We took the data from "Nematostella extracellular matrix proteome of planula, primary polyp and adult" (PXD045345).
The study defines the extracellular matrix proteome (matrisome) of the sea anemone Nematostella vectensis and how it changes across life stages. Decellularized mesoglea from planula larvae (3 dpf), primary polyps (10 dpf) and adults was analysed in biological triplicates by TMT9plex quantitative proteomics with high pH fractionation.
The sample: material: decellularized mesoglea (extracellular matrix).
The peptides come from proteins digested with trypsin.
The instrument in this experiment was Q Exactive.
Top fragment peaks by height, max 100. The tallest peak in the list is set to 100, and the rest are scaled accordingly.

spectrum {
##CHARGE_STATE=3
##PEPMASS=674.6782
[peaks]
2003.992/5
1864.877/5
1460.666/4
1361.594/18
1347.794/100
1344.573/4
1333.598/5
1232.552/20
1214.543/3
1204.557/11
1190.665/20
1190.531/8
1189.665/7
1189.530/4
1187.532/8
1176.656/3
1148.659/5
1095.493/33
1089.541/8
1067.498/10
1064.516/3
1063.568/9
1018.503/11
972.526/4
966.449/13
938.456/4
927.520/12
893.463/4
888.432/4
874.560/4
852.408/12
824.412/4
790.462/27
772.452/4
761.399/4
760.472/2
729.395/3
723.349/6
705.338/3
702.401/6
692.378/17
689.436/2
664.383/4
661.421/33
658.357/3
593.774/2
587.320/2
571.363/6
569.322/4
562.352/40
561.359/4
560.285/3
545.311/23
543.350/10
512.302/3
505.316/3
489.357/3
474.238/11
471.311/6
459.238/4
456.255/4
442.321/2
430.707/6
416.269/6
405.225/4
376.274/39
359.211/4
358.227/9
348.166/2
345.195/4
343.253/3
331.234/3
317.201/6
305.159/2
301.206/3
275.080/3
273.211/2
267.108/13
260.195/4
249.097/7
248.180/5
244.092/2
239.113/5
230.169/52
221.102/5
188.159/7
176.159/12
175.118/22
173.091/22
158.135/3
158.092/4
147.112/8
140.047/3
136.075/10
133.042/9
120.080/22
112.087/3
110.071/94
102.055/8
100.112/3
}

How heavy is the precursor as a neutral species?
2021.013 Da. Working: subtract the proton mass 1.00728 from the m/z, then multiply by 3.

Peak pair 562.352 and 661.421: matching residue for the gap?
A difference of 99.069 is observed; it matches valine (V), residue mass 99.068.

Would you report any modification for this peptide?
Yes, this peptide has a TMT 6/10/11-plex tag on the N-terminus, carbamidomethylation on C5 and a TMT 6/10/11-plex tag on K12.

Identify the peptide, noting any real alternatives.
[+229.1629]-SVEFC[+57.0215]NEHEVWK[+229.1629] (very strong, 99%)

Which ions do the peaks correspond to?
immonium E at 102.055, immonium H at 110.071, immonium F at 120.080, immonium C(cam) at 133.042, intact tag at 230.169, int(EH-CO) at 239.113, int(NE) at 244.092, int(EH-H2O) at 249.097, int(EH) at 267.108, int(C[+57.0215]N) at 275.080, b_1 at 317.201, y_1 at 376.274, b_2 at 416.269, b_3 at 545.311, y_2 at 562.352, y_3 at 661.421, a_4 at 664.383, b_4 at 692.378, y_4-H2O at 772.452, y_4 at 790.462, a_5 at 824.412, b_5 at 852.408, y_5 at 927.520, a_6 at 938.456, b_6 at 966.449, a_7 at 1067.498, b_7 at 1095.493, a_8 at 1204.557, b_8-H2O at 1214.543, b_8 at 1232.552, a_9 at 1333.598, b_9-NH3 at 1344.573, b_9 at 1361.594, b_10 at 1460.666

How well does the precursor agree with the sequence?
Theoretical m/z 674.6767; mass error +2.2 ppm.

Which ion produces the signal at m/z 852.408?
Assignment for m/z 852.408: b_5, i.e. the first 5 residues (SVEFC), charge 1+.

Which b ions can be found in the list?
b1, b2, b3, b4, b5, b6, b7, b8, b9 and b10.